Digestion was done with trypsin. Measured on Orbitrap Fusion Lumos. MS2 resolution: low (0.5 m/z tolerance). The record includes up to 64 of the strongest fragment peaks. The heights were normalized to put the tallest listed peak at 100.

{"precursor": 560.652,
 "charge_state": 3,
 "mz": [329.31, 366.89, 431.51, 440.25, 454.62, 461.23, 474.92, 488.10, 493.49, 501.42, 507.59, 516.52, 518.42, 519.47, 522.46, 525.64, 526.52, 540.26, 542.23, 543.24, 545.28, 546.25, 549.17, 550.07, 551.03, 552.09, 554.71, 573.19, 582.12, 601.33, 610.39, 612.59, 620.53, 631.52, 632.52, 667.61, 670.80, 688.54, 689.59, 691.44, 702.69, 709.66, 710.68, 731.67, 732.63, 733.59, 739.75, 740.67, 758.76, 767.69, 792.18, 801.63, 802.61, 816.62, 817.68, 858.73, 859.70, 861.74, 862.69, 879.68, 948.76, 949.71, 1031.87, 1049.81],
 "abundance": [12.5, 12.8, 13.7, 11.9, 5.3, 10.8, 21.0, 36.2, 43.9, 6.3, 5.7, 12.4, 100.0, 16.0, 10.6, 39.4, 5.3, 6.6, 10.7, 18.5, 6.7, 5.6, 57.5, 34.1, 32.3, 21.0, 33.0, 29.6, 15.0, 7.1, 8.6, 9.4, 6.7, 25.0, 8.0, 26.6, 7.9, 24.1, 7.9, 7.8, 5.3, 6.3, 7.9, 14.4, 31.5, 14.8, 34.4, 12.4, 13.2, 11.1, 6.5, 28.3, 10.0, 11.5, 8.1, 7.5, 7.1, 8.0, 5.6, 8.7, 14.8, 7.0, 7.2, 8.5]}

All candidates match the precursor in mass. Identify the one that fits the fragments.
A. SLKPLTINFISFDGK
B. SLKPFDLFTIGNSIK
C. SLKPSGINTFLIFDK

The answer is B, SLKPFDLFTIGNSIK. In terms of matched b and y ions, the counts are 4 for A, 22 for B and 5 for C.

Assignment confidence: high
Ion assignments: y5 (518.42), b9 2+ (525.64), y9-H2O 2+ or y13-H2O 3+ (488.10), y7 (732.63), b10-H2O 2+ (573.19), b7 (801.63), b12 2+ or y12-H2O 2+ (667.61), y6 (631.52), b6 (688.54), b8 2+ (474.92), y5 M+1 (519.47), b10 2+ (582.12), y7 M+1 (733.59), b8 (948.76), y13-H2O 2+ (731.67), y8-H2O 2+ (431.51), b14-H2O 2+ (758.76), y7 2+ (366.89), b3 or y3-H2O (329.31), b9-H2O 2+ (516.52), b14 2+ (767.69), b7 M+1 (802.61), y8 (879.68), b11 2+ (610.39), b9 (1049.81), y6 M+1 (632.52), b6 M+1 (689.59), b8 M+1 (949.71), y5-NH3 (501.42)